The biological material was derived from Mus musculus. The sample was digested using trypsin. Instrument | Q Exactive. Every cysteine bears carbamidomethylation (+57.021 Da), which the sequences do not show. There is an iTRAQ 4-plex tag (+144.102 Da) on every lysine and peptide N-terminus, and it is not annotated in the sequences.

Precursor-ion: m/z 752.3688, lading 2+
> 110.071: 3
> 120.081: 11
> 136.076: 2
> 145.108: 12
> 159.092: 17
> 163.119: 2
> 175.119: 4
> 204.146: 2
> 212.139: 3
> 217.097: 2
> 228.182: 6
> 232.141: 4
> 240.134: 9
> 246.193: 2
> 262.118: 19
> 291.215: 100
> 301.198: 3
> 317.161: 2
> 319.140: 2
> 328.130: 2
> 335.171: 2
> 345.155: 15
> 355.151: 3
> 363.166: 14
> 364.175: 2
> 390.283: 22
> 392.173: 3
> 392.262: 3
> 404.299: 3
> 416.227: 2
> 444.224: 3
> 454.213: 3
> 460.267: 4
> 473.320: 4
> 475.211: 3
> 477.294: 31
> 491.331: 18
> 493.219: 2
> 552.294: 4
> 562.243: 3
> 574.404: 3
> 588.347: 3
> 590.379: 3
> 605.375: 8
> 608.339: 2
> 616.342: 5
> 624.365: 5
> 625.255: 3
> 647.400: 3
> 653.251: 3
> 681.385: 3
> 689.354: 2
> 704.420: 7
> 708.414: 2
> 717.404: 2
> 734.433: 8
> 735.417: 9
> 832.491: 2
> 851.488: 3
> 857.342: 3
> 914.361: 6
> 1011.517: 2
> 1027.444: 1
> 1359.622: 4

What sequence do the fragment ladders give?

Neutral mass 1502.723 Da (precursor m/z 752.3688, 2+).

We read the y series from the C-terminus, starting from water plus a proton (19.018):
y1 291.215: +272.197 = K(+144.10)
y2 477.294: +186.079 = W
y3 590.379: +113.085 = L/I
y4 647.400: +57.021 = G
y5 704.420: +57.020 = G
y6 851.488: +147.068 = F
y7 1011.517: +160.029 = C(+57.02)
MH+ exceeds the last y ion by 492.21, corresponding to a gap that this step does not resolve

The b series goes from the N-terminus, and its starting value is a proton (1.007):
b1 232.141: +231.134 = S with the terminal +144.10
b2 392.173: +160.032 = C(+57.02)
b3 493.219: +101.046 = T
b4 653.251: +160.032 = C(+57.02)
b6 857.342: +204.091 = possibly F + G (order not shown)
b7 914.361: +57.019 = G
b8 1027.444: +113.083 = L/I
The last b ion falls 458.28 short of MH+ minus water, which corresponds to possibly K(+144.10) + W (order not shown)

Assigned peptide SCTCFGGLWK, theoretical mass 1502.725 Da. Note that the steps do not separate L from I.

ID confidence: near certain
Peak labels:
120.081  imm F
145.108  intact tag
159.092  imm W
204.146  a1
232.141  b1
262.118  internal FGG
291.215  y1
364.175  a2
392.173  b2
460.267  y2-NH3
475.211  b3-H2O
477.294  y2
493.219  b3
590.379  y3
625.255  a4
647.400  y4
653.251  b4
704.420  y5
851.488  y6
857.342  b6
914.361  b7
1011.517  y7
1027.444  b8